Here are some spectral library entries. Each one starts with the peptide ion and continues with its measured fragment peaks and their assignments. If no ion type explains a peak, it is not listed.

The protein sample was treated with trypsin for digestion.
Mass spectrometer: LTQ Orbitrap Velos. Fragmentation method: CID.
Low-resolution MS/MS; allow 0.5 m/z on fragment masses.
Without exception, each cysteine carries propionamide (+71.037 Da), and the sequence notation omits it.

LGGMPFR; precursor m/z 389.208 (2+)
171.1 11 b(2)
175.2 1 y(1)
228.1 5 b(3)
322.3 1 y(2)
331.2 19 a(4)
359.2 36 b(4)
360.1 1 b(4)+i
380.3 7 prec-H2O^2
419.3 100 y(3)
420.3 7 y(3)+i
550.4 5 y(4)
607.4 49 y(5)
608.4 5 y(5)+i
664.4 35 y(6)
665.4 5 y(6)+i
Match confidence: very strong, 99%

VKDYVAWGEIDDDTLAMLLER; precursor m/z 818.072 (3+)
417.2 16 y(3)
530.3 42 y(4)
605.4 12 b(5)
661.4 53 y(5)
662.5 13 y(5)+i
676.5 11 b(6)
732.4 100 y(6)
733.4 26 y(6)+i
787.0 15 y(14)-H2O^2
804.5 21 b(14)^2
845.5 34 y(7)
846.7 18 y(7)+i
860.8 12 b(15)^2
862.4 23 b(7)
863.4 14 b(7)+i
880.1 12 y(15)-H2O^2
889.1 34 y(15)^2
896.6 36 b(16)^2
924.6 29 y(16)^2
946.6 12 y(8)
961.8 18 b(17)^2
1018.7 23 b(18)^2
1061.6 16 y(9)
1075.1 27 b(19)^2
1139.6 19 b(20)^2
1291.7 14 y(11)
Match confidence: very strong, 99%

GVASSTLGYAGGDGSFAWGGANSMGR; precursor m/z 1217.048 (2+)
692.4 14 y(7)
749.4 83 y(8)
750.5 27 y(8)+i
818.5 14 b(9)-H2O
889.5 13 b(10)-H2O
935.5 75 y(9)
936.4 25 y(9)+i
966.2 17 y(20)^2
1006.5 46 y(10)
1007.6 29 y(10)+i
1103.8 24 y(23)^2
1136.6 12 b(13)
1153.6 14 y(11)
1297.6 59 y(13)
1298.7 31 y(13)+i
1409.7 12 b(16)-H2O
1412.6 14 y(14)
1413.6 10 y(14)+i
1469.7 31 y(15)
1470.8 12 y(15)+i
1480.8 14 b(17)-H2O
1498.8 27 b(17)
1526.7 100 y(16)
1527.7 68 y(16)+i
1597.7 79 y(17)
1598.7 42 y(17)+i
1666.9 11 b(18)-H2O
1685.0 28 b(18)
1686.0 17 b(18)+i
1760.7 20 y(18)
1761.7 14 y(18)+i
1817.8 52 y(19)
1818.8 54 y(19)+i
Match confidence: very strong, 99%

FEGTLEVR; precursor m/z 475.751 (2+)
249.1 25 a(2)
274.1 6 y(2)
277.1 33 b(2)
334.1 3 b(3)
403.2 8 y(3)
417.2 3 b(4)-H2O
435.1 6 b(4)
466.8 59 prec-H2O^2
516.3 12 y(4)
530.2 3 b(5)-H2O
617.4 5 y(5)
656.4 6 y(6)-H2O
674.4 100 y(6)
675.4 11 y(6)+i
677.3 3 b(6)
803.5 5 y(7)
Match confidence: very strong, 99%